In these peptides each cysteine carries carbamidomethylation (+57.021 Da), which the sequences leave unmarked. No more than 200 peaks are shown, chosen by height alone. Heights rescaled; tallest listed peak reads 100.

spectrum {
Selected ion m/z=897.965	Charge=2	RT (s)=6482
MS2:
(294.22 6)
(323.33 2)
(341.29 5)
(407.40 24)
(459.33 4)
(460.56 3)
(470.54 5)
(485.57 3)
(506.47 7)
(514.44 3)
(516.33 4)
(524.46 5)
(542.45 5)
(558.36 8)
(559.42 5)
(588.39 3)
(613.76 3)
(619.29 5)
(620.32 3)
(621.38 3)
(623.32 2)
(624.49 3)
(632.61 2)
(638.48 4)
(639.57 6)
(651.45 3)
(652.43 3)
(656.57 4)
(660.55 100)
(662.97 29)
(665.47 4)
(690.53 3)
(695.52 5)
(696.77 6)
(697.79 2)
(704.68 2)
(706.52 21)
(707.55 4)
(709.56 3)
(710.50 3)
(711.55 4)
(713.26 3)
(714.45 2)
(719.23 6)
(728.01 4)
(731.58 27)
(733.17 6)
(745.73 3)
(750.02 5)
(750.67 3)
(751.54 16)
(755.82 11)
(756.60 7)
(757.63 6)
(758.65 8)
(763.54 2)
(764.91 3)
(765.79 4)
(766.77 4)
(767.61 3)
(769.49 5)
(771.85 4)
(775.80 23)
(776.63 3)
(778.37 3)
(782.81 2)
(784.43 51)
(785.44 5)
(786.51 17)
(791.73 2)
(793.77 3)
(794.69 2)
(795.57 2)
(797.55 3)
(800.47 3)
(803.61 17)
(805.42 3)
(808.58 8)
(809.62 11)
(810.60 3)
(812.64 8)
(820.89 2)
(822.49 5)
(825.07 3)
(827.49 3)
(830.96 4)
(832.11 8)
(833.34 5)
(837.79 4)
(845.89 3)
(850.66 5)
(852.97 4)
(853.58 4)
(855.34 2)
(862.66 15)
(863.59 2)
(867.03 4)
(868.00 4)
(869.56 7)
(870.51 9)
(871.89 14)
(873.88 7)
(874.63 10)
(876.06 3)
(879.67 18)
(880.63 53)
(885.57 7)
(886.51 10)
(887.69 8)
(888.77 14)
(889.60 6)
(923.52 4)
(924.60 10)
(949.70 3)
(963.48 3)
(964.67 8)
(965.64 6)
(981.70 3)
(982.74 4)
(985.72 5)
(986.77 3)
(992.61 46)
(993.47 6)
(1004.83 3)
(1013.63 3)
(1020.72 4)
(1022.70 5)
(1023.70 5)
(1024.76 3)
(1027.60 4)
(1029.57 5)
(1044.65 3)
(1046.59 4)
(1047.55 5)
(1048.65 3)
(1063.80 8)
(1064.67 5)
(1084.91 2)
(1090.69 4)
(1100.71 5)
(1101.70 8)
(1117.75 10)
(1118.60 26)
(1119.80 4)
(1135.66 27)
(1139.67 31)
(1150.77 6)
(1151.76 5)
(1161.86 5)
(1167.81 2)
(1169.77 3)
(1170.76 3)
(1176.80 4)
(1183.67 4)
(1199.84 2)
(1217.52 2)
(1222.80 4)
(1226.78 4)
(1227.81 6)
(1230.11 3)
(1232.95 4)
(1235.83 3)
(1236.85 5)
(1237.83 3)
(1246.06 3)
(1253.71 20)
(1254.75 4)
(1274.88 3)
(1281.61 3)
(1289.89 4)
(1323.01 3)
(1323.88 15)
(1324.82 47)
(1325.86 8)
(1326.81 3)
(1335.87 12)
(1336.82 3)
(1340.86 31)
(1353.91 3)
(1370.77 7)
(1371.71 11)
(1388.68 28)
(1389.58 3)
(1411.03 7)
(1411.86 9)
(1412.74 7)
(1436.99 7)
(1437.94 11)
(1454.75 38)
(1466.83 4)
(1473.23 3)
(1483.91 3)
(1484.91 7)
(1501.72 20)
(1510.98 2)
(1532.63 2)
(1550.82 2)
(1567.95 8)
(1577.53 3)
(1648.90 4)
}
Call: NIINSNFTCAPGVIFK, 0.99
Mods: only the fixed ones
Formula: C81H127N21O23S
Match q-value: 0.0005
Protein: Immunity protein YqcF (yqcF, P45941)
Residues: 96-111
Organism: Bacillus subtilis
Observed mass: 1793.915 Da
Stretches of unproven order: N1-I2, T8-C9, P11-G12
Peak identities: 294.22 (y2), 407.40 (y3), 506.47 (y4), 660.55 (y6), 731.58 (y7), 992.61 (y9), 1139.67 (y10), 1253.71 (y11), 1340.86 (y12), 1454.75 (y13), 1567.95 (y14), 784.43 (y14 2+), 341.29 (b3), 542.45 (b5), 803.61 (b7), 1135.66 (b10), 1388.68 (b13), 1501.72 (b14), 1648.90 (b15), 874.63 (y8-NH3), 323.33 (b3-H2O), 524.46 (b5-H2O), 638.48 (b6-H2O), 786.51 (b7-NH3), 886.51 (b8-H2O), 1046.59 (b9-H2O), 1047.55 (b9-NH3), 1118.60 (b10-NH3), 1370.77 (b13-H2O), 1371.71 (b13-NH3), 514.44 (a5), 993.47 (y9 iso1), 1048.65 (b9-NH3 iso1), 1254.75 (y11 iso1), 1389.58 (b13 iso1)

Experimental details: The sample was sourced from Bacillus subtilis subsp. subtilis str. 168. Experimental condition: strain: 168 trp+; material: cells; extract: trypsin digest; method: LTQ Orbitrap Elite, CID. Proteins were proteolysed with trypsin. Fragmentation technique: CID. The fragment scans are low resolution (about ±0.5 m/z).